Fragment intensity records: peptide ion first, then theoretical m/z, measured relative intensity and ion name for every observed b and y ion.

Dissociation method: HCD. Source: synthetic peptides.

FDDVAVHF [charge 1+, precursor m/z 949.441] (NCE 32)
303.145; 100 (y2)
548.235; 27 (b5)
378.130; 22 (b3)
477.198; 11 (b4)
402.214; 10 (y3)
784.362; 10 (b7)
473.251; 8 (y4)
647.304; 6 (b6)
572.319; 4 (y5)
263.103; 2 (b2)
687.346; 2 (y6)
802.373; 2 (y7)

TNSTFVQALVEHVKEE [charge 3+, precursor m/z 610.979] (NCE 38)
216.098; 100 (b2)
405.198; 70 (y3)
641.325; 57 (y5)
1053.557; 46 (y9)
770.368; 36 (y6)
869.436; 35 (y7)
504.266; 29 (y4)
982.520; 28 (y8)
148.060; 20 (y1)
1181.616; 20 (y10)
435.222; 16 (y7 2+)
303.130; 15 (b3)
640.846; 13 (y11 2+)
1280.684; 11 (y11)
527.282; 10 (y9 2+)
591.312; 10 (y10 2+)
277.103; 9 (y2)
321.166; 8 (y5 2+)
491.764; 7 (y8 2+)
714.380; 5 (y12 2+)
385.688; 4 (y6 2+)
1427.753; 3 (y12)

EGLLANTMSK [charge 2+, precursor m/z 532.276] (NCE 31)
651.313; 100 (y6)
764.397; 50 (y7)
580.276; 35 (y5)
187.071; 17 (b2)
300.155; 16 (b3)
234.145; 12 (y2)
466.233; 10 (y4)
365.185; 8 (y3)
382.702; 5 (y7 2+)
934.503; 5 (y9)
147.113; 4 (y1)
877.481; 4 (y8)
439.244; 2 (y8 2+)

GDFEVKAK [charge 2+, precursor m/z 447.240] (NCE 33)
574.356; 100 (y5)
445.313; 87 (y4)
346.245; 47 (y3)
218.150; 44 (y2)
361.216; 41 (y6 2+)
721.424; 39 (y6)
147.113; 36 (y1)
173.056; 23 (b2)
320.124; 12 (b3)
418.729; 12 (y7 2+)
449.167; 8 (b4)
747.367; 4 (b7)
548.235; 2 (b5)

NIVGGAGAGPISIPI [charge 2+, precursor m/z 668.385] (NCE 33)
229.155; 100 (y2)
228.134; 8 (b2)
640.341; 5 (b8)
697.363; 5 (b9)
327.203; 4 (b3)
512.283; 2 (b6)
907.500; 2 (b11)
994.532; 2 (b12)
569.304; 1 (b7)

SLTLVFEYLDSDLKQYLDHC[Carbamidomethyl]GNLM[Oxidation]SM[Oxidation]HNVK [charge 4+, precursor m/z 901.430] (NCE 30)
201.123; 100 (b2)
302.171; 94 (b3)
1030.465; 90 (y25 3+)
938.428; 50 (y23 3+)
1063.488; 38 (y26 3+)
981.442; 36 (y24 3+)
1269.065; 34 (y21 2+)
415.255; 32 (b4)
1211.551; 24 (y20 2+)
360.224; 22 (y3)
730.316; 22 (y12 2+)
497.283; 20 (y4)
514.324; 20 (b5)
731.350; 20 (y6)
884.073; 16 (y22 3+)
1053.979; 16 (y17 2+)
661.786; 14 (y11 2+)
1407.138; 14 (y23 2+)
787.829; 8 (y13 2+)
1162.534; 8 (y10)
147.113; 6 (y1)
553.260; 6 (y9 2+)
808.036; 6 (y20 3+)
846.379; 6 (y21 3+)
878.386; 6 (y7)
925.903; 6 (y15 2+)
989.932; 6 (y16 2+)
991.470; 6 (y8)
1105.513; 6 (y9)

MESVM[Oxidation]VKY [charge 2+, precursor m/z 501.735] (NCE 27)
742.380; 100 (y6)
871.423; 54 (y7)
261.090; 50 (b2)
310.176; 14 (y2)
556.280; 14 (y4)
182.081; 11 (y1)
655.348; 9 (y5)
409.245; 7 (y3)
348.122; 6 (b3)
594.226; 4 (b5)
693.295; 4 (b6)
821.390; 2 (b7)
447.191; 1 (b4)

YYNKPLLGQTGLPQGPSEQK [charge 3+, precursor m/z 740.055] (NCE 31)
870.432; 100 (y8)
435.719; 43 (y8 2+)
645.320; 33 (y6)
588.299; 11 (y5)
327.134; 9 (b2)
1040.537; 9 (y10)
892.493; 8 (b7)
1235.642; 7 (b11)
773.379; 6 (y7)
1141.585; 5 (y11)
1348.726; 5 (b12)
275.171; 4 (y2)
949.514; 4 (b8)
1077.573; 4 (b9)
147.113; 3 (y1)
441.177; 3 (b3)
618.325; 3 (b11 2+)
779.409; 3 (b6)
983.516; 3 (y9)
492.261; 2 (y9 2+)
539.290; 2 (b9 2+)
569.272; 2 (b4)
825.446; 2 (y16 2+)
1326.665; 2 (y13)
491.246; 1 (y4)
589.814; 1 (b10 2+)
889.494; 1 (y17 2+)
946.515; 1 (y18 2+)

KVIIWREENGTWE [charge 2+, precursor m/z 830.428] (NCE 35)
334.140; 100 (y2)
1206.517; 85 (y9)
341.255; 75 (b3)
1319.601; 75 (y10)
228.171; 60 (b2)
1432.686; 60 (y11)
148.060; 35 (y1)
1020.438; 35 (y8)
1326.716; 35 (b11)
1054.604; 25 (b8)
1225.669; 25 (b10)
454.339; 20 (b4)
796.519; 20 (b6)
1168.647; 20 (b9)
613.338; 15 (b10 2+)
584.827; 10 (b9 2+)
663.862; 10 (b11 2+)
1531.754; 10 (y12)

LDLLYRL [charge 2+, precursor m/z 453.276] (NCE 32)
677.434; 100 (y5)
564.350; 90 (y4)
792.461; 88 (y6)
451.266; 73 (y3)
229.118; 40 (b2)
342.202; 13 (b3)
132.102; 7 (y1)
288.203; 7 (y2)
774.451; 5 (b6)
339.221; 1 (y5 2+)

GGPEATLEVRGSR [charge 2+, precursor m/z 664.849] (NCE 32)
494.780; 100 (y9 2+)
175.119; 68 (y1)
607.828; 62 (y11 2+)
574.342; 55 (y5)
319.172; 41 (y3)
341.146; 31 (b4)
212.103; 29 (b3)
412.183; 24 (b5)
703.385; 24 (y6)
917.516; 22 (y8)
636.339; 21 (y12 2+)
1154.580; 20 (b12)
459.262; 15 (y8 2+)
513.230; 14 (b6)
816.469; 14 (y7)
1010.527; 13 (b10)
408.738; 11 (y7 2+)
988.553; 11 (y9)
626.314; 10 (b7)
755.357; 9 (b8)
262.151; 5 (y2)
475.274; 5 (y4)
352.196; 4 (y6 2+)
854.425; 4 (b9)
1067.548; 4 (b11)

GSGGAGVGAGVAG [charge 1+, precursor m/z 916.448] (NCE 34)
387.162; 100 (b6)
330.141; 91 (b5)
486.231; 78 (b7)
671.311; 61 (b10)
543.252; 57 (b8)
614.289; 52 (b9)
841.416; 39 (b12)
202.082; 35 (b3)
770.379; 35 (b11)
147.076; 30 (y2)
259.104; 30 (b4)
431.225; 30 (y6)
530.293; 22 (y7)
145.061; 17 (b2)

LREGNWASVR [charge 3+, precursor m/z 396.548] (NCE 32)
361.219; 100 (y3)
432.257; 59 (y4)
570.299; 47 (b5)
175.119; 31 (y1)
274.187; 10 (y2)
756.379; 9 (b6)
456.257; 7 (b4)
270.192; 5 (b2)
618.336; 5 (y5)
399.235; 2 (b3)
537.776; 2 (y9 2+)
181.113; 1 (y3 2+)
378.693; 1 (b6 2+)